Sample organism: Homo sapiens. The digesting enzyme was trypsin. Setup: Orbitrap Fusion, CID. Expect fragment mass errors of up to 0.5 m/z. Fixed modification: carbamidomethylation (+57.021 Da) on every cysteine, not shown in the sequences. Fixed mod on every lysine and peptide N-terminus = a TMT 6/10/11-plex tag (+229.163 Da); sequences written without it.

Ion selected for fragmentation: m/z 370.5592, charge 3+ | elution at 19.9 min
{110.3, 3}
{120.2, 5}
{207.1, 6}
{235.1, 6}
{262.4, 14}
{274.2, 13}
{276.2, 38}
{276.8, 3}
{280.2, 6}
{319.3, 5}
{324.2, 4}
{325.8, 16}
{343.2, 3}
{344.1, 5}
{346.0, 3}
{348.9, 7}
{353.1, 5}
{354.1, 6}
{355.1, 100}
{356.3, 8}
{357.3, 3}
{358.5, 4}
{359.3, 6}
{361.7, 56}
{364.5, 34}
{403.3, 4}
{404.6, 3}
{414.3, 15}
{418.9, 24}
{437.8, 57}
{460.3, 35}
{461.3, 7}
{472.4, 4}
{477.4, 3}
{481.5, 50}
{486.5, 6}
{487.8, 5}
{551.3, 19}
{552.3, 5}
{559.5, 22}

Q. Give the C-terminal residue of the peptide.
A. Arginine, R.

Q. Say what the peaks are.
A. y2 at 274.2, y3 at 403.3, y4 at 460.3, y5(2+) at 280.2, y6(2+) at 348.9, b1 at 343.2, b2 at 414.3, b3 at 551.3, b3(2+) at 276.2, b4(2+) at 325.8, b6(2+) at 418.9, parent-H2O(3+) at 364.5, y4 isotope at 461.3, b3 isotope at 552.3

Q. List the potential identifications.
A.
- LAHVGEVR	confident

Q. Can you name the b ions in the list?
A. b1, b2, b3, b4 and b6.

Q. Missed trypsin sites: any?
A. It has none.